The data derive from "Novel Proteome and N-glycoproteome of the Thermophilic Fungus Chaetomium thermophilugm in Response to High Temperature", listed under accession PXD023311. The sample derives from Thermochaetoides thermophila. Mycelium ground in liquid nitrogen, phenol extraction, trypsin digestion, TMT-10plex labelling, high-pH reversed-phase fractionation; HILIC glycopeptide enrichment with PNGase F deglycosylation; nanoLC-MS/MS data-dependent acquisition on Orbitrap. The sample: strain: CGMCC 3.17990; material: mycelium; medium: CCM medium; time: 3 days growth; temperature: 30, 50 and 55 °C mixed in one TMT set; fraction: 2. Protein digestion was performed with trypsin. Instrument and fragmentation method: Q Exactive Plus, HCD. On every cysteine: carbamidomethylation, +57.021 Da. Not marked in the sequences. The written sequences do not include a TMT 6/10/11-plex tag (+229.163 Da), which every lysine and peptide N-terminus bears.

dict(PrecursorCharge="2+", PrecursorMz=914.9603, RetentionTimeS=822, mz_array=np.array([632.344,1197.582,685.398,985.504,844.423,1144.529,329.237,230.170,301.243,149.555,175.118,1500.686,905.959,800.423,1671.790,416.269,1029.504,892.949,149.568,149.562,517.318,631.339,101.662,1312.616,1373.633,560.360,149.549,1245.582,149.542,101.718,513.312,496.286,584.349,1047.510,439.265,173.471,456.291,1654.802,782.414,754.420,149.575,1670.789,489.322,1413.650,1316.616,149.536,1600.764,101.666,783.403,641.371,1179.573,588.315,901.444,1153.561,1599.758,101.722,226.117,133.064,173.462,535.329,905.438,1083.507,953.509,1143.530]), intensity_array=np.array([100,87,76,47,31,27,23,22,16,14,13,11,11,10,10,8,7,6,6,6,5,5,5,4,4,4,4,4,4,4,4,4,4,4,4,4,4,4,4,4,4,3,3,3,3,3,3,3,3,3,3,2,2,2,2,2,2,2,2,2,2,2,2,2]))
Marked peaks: y1 175.118, internal AGP 226.117, whole tag 230.170, a1 301.243, b1 329.237, b2 416.269, y4-NH3 439.265, y4 456.291, a3 489.322, y5-NH3 496.286, y5 513.312, b3 517.318, y6 584.349, b4 632.344, y7 685.398, y8-H2O 782.414, y8-NH3 783.403, y8 800.423, b6 844.423, b7 901.444, parent-H2O^2+ 905.959, y10 985.504, b8 1029.504, y11-NH3 1083.507, b9 1144.529, y12-H2O 1179.573, y12 1197.582, b10 1245.582, y13 1312.616, b11 1316.616, b12 1373.633, y14 1413.650, y15 1500.686, b15 1654.802
Peptide matches:
* VSTDPDGQN(+0.98)TAGPAIR | near certain, 99%
Elemental formula: C73[13C]4H126N21[15N]O29
Organism: Chaetomium thermophilum
Neutral mass: 1827.906 Da